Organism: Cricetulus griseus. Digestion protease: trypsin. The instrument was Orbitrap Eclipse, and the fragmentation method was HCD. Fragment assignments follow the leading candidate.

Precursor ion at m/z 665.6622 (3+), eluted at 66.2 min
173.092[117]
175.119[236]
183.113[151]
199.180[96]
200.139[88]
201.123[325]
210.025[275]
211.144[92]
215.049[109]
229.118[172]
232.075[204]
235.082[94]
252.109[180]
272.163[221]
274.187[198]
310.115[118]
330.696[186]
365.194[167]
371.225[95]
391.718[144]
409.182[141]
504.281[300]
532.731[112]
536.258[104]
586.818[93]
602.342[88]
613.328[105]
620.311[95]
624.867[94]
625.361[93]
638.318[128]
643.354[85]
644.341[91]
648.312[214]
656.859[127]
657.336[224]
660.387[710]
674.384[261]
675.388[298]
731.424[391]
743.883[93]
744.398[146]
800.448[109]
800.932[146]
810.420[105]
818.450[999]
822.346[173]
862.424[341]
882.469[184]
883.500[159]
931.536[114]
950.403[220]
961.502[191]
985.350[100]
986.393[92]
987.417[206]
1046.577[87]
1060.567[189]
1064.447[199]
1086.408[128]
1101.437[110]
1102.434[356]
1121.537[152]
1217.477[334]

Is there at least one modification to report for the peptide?
No, none to report.

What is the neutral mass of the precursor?
Evaluating 3 × (m/z − 1.00728) gives 1993.965 Da.

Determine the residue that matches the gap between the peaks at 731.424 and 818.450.
Gap: 87.026 | Match: serine (S) | Residue mass: 87.032

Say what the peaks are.
y7 818.450
y5 660.387
y6 731.424
y1 175.119
internal-LSA 272.163
b9 950.403
b10 1064.447
y5++ 330.696
b2 252.109
b8 822.346
b3 365.194
y8 931.536
b10++ 532.731
y7-H2O 800.448
b5 536.258
b2-NH3 235.082
y5-NH3 643.354

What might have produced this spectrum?
NHLGNNDGQNLSAPLQFR
Match probability: 99%

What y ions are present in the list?
y1, y5, y6, y7 and y8.